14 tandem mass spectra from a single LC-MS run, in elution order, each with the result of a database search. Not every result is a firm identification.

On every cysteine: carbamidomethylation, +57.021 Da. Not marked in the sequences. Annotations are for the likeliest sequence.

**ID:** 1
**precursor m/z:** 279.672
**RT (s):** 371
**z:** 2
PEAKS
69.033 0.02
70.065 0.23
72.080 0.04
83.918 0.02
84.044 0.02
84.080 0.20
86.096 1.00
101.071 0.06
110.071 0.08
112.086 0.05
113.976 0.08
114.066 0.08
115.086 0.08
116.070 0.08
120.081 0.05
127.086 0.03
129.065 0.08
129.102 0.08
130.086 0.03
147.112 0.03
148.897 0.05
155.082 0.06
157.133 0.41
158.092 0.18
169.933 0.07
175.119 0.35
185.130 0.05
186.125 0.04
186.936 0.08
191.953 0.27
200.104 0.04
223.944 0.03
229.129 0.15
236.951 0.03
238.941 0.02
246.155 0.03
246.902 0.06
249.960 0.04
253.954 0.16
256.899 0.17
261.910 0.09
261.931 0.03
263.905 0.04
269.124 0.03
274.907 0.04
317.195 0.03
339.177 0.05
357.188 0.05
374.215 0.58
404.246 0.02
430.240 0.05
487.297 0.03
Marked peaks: none made
Best hit: none found

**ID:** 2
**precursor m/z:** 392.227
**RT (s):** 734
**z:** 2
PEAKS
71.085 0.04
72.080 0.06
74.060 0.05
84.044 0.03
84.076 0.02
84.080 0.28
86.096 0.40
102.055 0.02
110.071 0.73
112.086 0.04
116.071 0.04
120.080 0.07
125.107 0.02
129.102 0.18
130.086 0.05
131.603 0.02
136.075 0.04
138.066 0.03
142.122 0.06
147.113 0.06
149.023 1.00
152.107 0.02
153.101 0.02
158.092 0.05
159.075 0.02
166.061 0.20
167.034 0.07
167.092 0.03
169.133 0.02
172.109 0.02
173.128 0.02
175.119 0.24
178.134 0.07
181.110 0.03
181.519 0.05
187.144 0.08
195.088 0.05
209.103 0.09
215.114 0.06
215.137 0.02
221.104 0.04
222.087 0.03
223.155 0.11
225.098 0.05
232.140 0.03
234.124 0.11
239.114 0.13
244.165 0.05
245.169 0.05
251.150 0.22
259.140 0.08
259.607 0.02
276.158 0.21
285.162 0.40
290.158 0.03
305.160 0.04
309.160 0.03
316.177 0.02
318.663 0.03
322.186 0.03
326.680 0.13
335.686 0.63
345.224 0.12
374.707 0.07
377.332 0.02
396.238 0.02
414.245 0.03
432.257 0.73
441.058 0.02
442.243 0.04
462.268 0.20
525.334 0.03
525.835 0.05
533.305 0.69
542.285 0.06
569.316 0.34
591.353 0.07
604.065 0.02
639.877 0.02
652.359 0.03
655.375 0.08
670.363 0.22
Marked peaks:
74.060: imm(T)
86.096: imm(L/I)
110.071: imm(H)
112.086: imm(R-17)
158.092: y1-17
175.119: y1
187.144: a2
215.114: y2-17
215.137: b2
221.104: TH-18 internal
225.098: HS internal
232.140: y2
239.114: TH internal
276.158: y5-18^2
285.162: y5^2
326.680: y6-18^2
335.686: y6^2
345.224: y3
414.245: y4-18
432.257: y4
569.316: y5
652.359: y6-18
670.363: y6
Best hit: ITHSLGR
Match confidence: very likely
Elemental formula: C33H58N12O10; Bonds covered: 6 of 6; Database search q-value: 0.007

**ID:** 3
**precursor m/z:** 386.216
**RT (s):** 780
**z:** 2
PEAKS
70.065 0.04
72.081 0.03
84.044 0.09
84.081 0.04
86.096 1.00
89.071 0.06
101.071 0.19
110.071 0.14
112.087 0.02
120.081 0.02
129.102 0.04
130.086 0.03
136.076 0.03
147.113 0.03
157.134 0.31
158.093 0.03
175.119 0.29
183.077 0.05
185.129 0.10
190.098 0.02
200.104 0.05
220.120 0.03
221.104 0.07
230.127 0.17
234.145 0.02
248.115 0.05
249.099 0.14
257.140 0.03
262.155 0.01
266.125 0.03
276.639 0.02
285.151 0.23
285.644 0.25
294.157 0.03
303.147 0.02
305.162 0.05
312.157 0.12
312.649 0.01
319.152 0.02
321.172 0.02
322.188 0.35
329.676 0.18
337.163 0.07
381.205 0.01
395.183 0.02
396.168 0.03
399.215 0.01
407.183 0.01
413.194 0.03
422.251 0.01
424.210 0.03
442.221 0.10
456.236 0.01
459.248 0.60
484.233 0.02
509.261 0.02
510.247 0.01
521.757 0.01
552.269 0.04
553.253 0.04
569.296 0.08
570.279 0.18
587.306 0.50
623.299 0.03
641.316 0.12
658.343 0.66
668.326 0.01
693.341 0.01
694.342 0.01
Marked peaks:
86.096: imm(L/I)
101.071: a2
110.071: imm(H)
112.087: imm(R-17)
120.081: imm(F)
158.093: y1-17
175.119: y1
248.115: b3-18
266.125: b3
319.152: b4-18
322.188: y5^2
337.163: b4
456.236: a5
484.233: b5
Best hit: GAHAFLR
Match confidence: likely

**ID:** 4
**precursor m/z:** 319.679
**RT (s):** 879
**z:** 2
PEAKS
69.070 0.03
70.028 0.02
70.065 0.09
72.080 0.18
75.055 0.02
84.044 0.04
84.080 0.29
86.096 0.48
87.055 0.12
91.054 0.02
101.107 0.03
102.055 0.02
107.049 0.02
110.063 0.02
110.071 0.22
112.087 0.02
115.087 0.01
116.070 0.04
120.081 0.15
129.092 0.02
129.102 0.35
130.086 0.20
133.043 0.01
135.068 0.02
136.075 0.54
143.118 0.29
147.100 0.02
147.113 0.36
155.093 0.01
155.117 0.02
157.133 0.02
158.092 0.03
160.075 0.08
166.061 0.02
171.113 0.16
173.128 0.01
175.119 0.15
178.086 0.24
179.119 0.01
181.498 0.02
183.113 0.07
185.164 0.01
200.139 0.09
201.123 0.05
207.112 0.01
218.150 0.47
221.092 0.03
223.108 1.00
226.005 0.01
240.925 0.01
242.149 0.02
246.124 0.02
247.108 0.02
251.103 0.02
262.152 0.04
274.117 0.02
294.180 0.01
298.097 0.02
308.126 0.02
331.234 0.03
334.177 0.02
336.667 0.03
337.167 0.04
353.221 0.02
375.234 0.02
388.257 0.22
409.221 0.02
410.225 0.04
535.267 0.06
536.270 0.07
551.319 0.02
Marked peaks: none made
Best hit: none found

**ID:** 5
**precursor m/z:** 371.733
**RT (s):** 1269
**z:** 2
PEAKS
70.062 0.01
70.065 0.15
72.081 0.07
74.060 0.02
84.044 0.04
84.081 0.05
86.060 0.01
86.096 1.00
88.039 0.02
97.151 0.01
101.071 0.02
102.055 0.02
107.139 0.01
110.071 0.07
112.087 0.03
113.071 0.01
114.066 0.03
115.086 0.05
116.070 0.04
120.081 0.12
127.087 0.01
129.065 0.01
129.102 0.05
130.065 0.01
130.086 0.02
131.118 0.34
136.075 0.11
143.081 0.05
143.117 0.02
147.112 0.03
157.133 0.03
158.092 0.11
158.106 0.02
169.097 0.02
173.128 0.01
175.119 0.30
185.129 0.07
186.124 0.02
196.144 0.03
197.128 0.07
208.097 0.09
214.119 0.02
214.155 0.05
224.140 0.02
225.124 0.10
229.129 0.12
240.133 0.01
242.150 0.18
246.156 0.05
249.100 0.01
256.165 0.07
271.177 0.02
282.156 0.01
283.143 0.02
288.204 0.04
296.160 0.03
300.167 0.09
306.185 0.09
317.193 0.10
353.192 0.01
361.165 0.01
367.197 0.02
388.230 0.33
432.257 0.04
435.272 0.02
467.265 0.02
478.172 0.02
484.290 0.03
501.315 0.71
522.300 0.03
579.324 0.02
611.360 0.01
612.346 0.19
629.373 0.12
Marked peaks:
84.044: imm(Q-17)
86.096: imm(L/I)
101.071: imm(Q)
112.087: imm(R-17)
115.086: AA-28 internal
143.081: AA internal
157.133: LA-28 internal
158.092: y1-17
175.119: y1
185.129: LA internal
214.119: AAA internal
214.155: a2
224.140: b2-18
225.124: b2-17
229.129: y2-17
242.150: b2
246.156: y2
256.165: LAA internal
300.167: y3-17
317.193: y3
388.230: y4
484.290: y5-17
501.315: y5
612.346: y6-17
629.373: y6
Best hit: LQLAAAR
Match confidence: very likely
Elemental formula: C32H59N11O9; Bonds covered: 6 of 6; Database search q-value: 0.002

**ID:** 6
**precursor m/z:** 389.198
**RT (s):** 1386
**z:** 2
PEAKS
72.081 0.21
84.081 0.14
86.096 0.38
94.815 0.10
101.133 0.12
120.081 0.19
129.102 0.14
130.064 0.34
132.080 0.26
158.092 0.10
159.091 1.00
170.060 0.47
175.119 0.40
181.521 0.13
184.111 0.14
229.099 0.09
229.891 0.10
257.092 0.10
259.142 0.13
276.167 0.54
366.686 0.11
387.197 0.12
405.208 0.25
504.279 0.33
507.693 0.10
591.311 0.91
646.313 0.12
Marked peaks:
84.081: imm(K-17)
158.092: y1-17
175.119: y1
387.197: b4
Best hit: KGNSSER
Match confidence: toss-up
Could also be: SQGVETR as its M+1 isotope [long shot]

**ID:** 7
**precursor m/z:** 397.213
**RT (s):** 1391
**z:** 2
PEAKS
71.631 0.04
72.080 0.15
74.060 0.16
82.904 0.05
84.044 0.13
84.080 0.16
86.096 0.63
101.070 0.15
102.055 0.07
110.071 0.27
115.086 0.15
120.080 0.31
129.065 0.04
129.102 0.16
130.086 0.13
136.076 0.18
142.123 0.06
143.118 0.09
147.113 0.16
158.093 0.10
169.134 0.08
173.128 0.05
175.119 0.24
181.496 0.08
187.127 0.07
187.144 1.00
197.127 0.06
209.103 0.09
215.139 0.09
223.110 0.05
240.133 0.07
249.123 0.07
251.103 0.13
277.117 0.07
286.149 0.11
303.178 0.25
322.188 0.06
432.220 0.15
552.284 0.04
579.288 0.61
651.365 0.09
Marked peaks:
74.060: a1
84.044: imm(E-18)
86.096: imm(L/I)
101.070: GA-28 internal
102.055: imm(E)
120.080: imm(F)
129.065: GA internal
158.093: y1-17
175.119: y1
187.144: a2
197.127: b2-18
215.139: b2
249.123: FE-28 internal
277.117: FE internal
286.149: y3-17
303.178: y3
432.220: y4
579.288: y5
Best hit: TIFEGAR
Match confidence: likely

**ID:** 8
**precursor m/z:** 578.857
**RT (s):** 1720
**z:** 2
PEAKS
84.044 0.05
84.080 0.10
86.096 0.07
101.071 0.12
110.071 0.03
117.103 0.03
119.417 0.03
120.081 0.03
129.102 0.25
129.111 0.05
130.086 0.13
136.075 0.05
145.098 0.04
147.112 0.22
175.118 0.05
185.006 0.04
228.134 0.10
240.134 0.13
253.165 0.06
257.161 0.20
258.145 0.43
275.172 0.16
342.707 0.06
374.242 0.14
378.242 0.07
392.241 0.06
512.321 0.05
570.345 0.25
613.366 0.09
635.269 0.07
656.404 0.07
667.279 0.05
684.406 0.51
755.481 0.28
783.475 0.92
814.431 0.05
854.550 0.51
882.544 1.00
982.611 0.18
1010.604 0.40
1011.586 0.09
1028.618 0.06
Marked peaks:
84.044: imm(E-18)
84.080: imm(K-17)
86.096: imm(L/I)
101.071: imm(Q)
129.102: y1-18
130.086: y1-17
147.112: y1
257.161: y2-18
258.145: y2-17
275.172: y2
512.321: ILER internal
570.345: precursor-17^2
854.550: a7
882.544: b7
982.611: a8
1010.604: b8
1011.586: y8-17
1028.618: y8
Best hit: KILEREIQK
Match confidence: toss-up

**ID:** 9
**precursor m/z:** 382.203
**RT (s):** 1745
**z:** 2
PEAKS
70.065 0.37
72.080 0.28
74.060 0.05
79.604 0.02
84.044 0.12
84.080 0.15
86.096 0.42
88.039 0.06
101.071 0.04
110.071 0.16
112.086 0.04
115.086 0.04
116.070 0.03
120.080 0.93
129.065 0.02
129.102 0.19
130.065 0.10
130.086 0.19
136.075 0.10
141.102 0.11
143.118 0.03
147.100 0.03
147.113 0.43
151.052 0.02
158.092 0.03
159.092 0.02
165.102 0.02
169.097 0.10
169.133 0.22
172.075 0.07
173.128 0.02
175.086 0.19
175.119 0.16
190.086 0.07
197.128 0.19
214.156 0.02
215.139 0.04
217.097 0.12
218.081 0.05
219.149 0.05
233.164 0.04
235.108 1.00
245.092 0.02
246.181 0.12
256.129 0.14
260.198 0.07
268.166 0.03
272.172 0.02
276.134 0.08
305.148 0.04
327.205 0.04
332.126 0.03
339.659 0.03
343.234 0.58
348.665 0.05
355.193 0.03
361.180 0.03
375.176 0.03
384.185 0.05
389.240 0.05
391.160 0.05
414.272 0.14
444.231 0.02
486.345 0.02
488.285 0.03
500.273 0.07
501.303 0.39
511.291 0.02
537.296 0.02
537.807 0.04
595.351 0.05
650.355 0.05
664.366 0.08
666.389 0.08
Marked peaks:
70.065: imm(P)
72.080: imm(V)
84.080: imm(K-17)
88.039: a1
120.080: imm(F)
129.102: y1-18
130.086: y1-17
141.102: AP-28 internal
147.113: y1
169.097: AP internal
169.133: PV-28 internal
197.128: PV internal
235.108: a2
245.092: b2-18
246.181: y2
256.129: SAP internal
268.166: APV internal
332.126: b3-18
343.234: y3
414.272: y4
501.303: y5
Best hit: DFSAPVK
Match confidence: very likely
Elemental formula: C35H54N8O11; Bonds covered: 5 of 6; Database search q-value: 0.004

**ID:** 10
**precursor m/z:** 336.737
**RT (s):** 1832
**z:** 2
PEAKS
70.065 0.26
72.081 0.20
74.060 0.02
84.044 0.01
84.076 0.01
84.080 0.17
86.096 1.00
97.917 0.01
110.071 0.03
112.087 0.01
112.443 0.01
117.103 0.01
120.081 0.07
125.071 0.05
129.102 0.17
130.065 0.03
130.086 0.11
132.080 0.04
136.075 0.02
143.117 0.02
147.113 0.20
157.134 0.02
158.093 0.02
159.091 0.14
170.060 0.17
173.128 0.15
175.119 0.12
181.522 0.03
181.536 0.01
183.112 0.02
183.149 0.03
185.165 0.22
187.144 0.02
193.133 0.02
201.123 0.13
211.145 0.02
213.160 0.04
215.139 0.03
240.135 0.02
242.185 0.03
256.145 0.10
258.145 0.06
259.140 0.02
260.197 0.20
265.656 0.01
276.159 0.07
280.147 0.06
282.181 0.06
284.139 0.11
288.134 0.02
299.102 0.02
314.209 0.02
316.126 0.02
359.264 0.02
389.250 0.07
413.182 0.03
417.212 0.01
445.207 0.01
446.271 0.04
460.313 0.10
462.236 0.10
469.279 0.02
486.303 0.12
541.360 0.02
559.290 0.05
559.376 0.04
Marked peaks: none made
Best hit: no reliable match

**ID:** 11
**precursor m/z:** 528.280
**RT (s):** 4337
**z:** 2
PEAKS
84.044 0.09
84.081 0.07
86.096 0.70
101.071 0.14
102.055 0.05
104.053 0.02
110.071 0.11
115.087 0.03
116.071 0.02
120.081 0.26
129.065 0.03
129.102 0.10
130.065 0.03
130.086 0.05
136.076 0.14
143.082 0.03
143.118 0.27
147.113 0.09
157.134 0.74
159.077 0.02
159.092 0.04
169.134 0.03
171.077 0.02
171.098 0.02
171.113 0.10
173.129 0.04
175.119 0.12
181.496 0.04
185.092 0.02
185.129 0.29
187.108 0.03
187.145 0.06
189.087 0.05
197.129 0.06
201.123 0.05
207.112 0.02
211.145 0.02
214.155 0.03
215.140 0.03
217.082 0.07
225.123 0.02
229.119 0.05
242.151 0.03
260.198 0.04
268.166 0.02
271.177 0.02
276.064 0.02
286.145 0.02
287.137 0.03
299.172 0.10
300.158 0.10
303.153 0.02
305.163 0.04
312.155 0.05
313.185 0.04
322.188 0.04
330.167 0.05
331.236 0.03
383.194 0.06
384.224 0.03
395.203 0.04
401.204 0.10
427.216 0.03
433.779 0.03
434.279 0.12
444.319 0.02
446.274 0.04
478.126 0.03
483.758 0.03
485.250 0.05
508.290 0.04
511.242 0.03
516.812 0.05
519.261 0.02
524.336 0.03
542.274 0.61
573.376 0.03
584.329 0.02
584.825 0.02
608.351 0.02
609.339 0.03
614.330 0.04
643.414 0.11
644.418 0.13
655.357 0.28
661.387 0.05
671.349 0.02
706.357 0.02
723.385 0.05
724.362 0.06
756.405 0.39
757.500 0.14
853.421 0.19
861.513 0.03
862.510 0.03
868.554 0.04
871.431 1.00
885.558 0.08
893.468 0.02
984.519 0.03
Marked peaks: none made
Best hit: no peptide assigned

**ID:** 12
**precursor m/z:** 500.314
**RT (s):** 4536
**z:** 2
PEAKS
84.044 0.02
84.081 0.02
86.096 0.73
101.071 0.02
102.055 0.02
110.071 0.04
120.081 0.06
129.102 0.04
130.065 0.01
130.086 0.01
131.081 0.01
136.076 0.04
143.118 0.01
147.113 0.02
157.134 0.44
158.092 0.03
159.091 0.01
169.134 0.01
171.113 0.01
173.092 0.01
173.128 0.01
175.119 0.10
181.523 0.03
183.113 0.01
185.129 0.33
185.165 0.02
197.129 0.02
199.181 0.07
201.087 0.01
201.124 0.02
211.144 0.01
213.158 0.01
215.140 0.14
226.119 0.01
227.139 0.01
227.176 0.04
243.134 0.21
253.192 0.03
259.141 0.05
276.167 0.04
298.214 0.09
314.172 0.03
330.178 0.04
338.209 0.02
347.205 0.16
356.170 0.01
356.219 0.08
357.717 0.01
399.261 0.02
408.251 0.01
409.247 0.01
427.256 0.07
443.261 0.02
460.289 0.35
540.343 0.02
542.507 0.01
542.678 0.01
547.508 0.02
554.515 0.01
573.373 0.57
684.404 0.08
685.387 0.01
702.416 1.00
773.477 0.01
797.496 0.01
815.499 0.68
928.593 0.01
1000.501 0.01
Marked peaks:
86.096: imm(L/I)
157.134: a2
158.092: y1-17
173.128: IS-28 internal
175.119: y1
183.113: IS-18 internal
185.129: b2
199.181: LL-28 internal
201.124: IS internal
227.176: LL internal
298.214: b3
408.251: y7^2
684.404: y6-18
685.387: y6-17
702.416: y6
797.496: y7-18
815.499: y7
Best hit: ALLLISDVR
Match confidence: long shot

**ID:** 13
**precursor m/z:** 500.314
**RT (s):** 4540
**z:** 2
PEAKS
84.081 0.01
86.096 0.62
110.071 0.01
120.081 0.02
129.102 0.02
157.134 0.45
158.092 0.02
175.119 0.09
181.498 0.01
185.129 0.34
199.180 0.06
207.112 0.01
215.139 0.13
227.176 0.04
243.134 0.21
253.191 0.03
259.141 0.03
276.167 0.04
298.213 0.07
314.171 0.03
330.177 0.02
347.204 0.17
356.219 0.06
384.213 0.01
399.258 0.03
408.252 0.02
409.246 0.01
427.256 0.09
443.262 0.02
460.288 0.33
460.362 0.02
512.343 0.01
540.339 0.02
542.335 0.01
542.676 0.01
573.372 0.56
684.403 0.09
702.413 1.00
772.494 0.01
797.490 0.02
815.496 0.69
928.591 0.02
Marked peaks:
86.096: imm(L/I)
157.134: a2
158.092: y1-17
175.119: y1
185.129: b2
199.180: LL-28 internal
227.176: LL internal
298.213: b3
408.252: y7^2
684.403: y6-18
702.413: y6
797.490: y7-18
815.496: y7
928.591: y8
Best hit: ALLLISDVR
Match confidence: toss-up

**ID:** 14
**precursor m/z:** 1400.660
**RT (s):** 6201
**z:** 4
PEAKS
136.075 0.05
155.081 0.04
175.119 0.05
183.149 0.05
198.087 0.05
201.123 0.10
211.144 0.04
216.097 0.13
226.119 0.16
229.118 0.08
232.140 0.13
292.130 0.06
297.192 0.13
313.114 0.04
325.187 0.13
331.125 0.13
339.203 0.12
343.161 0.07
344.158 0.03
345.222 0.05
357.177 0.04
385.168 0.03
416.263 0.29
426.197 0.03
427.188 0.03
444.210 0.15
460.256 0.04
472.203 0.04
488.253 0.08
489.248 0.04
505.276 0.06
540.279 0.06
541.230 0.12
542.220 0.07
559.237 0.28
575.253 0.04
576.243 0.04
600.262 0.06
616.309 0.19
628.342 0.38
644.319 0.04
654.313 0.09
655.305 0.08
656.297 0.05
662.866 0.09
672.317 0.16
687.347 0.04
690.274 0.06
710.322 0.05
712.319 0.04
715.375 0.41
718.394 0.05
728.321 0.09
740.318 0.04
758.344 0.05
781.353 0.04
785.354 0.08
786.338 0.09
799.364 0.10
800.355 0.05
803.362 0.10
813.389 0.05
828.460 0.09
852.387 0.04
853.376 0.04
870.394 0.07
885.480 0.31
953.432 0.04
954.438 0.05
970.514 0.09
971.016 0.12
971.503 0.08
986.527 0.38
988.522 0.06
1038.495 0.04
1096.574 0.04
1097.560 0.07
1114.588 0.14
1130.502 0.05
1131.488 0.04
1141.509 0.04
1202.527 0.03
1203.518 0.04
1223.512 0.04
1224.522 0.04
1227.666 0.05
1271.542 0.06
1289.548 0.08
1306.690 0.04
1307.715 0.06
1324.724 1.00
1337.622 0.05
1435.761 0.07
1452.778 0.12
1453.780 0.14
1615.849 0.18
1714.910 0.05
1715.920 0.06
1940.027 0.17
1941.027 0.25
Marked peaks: none made
Best hit: no peptide assigned

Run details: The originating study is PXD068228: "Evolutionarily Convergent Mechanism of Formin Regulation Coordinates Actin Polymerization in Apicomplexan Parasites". Sample species: Toxoplasma gondii ME49. Sample details: strain: ME49; extract: in-gel tryptic digest. Protease used: trypsin. Measurements were performed with Orbitrap Eclipse as the instrument.